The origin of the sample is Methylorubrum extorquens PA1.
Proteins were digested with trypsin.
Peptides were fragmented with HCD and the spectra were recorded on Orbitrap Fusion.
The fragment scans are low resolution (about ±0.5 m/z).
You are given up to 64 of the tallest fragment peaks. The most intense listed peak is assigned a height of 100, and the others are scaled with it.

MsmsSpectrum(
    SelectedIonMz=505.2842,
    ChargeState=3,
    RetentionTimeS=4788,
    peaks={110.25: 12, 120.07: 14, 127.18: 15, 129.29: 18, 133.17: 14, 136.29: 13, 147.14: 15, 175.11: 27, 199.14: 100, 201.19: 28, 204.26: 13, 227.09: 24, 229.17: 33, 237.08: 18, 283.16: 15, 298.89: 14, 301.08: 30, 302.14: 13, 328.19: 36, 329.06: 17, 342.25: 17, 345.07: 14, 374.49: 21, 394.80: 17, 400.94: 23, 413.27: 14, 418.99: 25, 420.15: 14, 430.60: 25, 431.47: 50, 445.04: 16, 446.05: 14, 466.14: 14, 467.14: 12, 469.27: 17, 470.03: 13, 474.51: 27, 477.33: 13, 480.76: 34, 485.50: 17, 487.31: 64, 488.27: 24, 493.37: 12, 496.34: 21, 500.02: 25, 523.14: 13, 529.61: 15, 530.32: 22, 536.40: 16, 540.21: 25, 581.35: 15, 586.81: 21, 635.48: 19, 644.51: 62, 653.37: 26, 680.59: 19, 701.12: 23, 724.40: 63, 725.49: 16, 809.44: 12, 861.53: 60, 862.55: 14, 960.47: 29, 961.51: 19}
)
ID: LLDLVVHALYSDR (0.99)
Mods: none
Chemical formula: C69H112N18O20
Monoisotopic mass: 1512.8300 Da
Precursor mass error: +0.5 ppm
Explained intensity: 42%
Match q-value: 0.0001
Protein match: Chaperone protein HtpG (htpG, A9W1H7)
Observed mass: 1512.831 Da
Ion assignments:
m/z 175.11: y1
m/z 199.14: a2
m/z 227.09: b2
m/z 342.25: b3
m/z 431.47: b8(2+) or y7(2+)
m/z 480.76: y8(2+)
m/z 530.32: y9(2+)
m/z 540.21: y4
m/z 586.81: y10(2+)
m/z 644.51: y11(2+)
m/z 653.37: b6 or y5
m/z 701.12: y12(2+)
m/z 724.40: y6
m/z 725.49: y6 iso1
m/z 861.53: b8
m/z 862.55: b8 iso1
m/z 960.47: y8
m/z 961.51: y8 iso1